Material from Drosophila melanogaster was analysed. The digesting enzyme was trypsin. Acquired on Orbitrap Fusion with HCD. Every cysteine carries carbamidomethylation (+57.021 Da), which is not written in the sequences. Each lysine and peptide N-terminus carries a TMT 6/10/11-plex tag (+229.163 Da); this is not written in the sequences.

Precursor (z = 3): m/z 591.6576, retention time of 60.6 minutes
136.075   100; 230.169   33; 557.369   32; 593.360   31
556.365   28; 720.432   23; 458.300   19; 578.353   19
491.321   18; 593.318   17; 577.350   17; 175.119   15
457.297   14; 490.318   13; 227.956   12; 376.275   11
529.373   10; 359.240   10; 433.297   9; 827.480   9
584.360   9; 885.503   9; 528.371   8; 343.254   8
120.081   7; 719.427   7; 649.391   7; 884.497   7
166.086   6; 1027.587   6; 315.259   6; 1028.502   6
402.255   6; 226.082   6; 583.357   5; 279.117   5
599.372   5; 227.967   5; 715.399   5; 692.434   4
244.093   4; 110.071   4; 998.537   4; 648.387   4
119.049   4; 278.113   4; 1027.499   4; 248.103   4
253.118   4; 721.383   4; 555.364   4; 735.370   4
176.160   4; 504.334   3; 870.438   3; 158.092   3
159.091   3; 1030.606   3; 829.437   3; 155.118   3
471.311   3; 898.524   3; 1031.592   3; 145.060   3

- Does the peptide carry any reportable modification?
  No, there is none to report.

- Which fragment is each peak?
  376.275 (y1 +K) | 433.297 (y2 +G) | 490.318 (y3 +G) | 577.350 (y4 +S) | 648.387 (y5 +A) | 343.254 (b1 +I) | 457.297 (b2 +N) | 556.365 (b3 +V) | 719.427 (b4 +Y) | 315.259 (a1) | 528.371 (a3) | 136.075 (imm Y) | 230.169 (intact tag)

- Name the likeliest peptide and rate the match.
  INVYYNEASGGK (confidence 99%)

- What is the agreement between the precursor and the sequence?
  The calculated m/z comes out at 591.6576, for an error of 0.0 ppm.

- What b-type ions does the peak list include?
  b1, b2, b3 and b4.